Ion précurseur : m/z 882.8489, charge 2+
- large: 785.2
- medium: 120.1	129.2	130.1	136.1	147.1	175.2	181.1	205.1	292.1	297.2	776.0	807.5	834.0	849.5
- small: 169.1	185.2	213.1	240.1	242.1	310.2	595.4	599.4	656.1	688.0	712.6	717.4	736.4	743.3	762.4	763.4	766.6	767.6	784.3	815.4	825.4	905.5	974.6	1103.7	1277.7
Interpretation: unknown

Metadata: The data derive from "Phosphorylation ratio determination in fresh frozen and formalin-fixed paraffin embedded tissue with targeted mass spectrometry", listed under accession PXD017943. Sample organism: Homo sapiens. Sample details: material: fresh frozen brain tissue; clinical group: normal brain. MS instrument: Orbitrap Fusion Lumos. MS2 resolution: low (0.5 m/z tolerance).